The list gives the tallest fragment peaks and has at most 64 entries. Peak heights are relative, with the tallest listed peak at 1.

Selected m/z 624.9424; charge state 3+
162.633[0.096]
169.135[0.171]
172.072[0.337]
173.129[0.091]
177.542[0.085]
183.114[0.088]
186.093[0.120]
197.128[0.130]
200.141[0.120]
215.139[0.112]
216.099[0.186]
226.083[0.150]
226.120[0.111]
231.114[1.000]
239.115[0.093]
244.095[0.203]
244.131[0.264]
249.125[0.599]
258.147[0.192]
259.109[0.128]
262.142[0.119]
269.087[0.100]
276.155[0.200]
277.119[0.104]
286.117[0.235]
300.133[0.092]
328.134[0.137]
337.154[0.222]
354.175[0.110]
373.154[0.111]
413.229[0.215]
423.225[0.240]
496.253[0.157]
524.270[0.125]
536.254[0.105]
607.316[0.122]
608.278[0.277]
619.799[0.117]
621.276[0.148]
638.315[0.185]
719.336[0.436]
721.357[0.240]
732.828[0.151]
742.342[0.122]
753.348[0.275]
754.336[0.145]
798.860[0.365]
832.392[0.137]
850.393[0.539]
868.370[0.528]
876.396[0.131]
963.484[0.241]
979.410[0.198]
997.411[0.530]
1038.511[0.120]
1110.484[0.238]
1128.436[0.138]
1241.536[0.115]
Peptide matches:
1) EFNEDKIEDDNTFEK | 0.99
Modifications: none
Molecular formula: C80H117N19O33
Precursor error: -0.4 ppm
Matched intensity: 37%
Cleavages seen: 10 of 14
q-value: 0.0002
Peak assignments: {"y2": 276.155, "y3": 423.225, "y4": 524.270, "y5": 638.315, "y6": 753.348, "y7": 868.370, "y8": 997.411, "y9": 1110.484, "y10++": 619.799, "y13++": 798.860, "b2": 277.119, "b7": 876.396, "y2-H2O": 258.147, "y8-H2O": 979.410, "y12-H2O++": 732.828, "b2-H2O": 259.109, "b3-H2O": 373.154, "a2": 249.125}

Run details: Cleavage enzyme: trypsin. MS2 fragmentation method: HCD.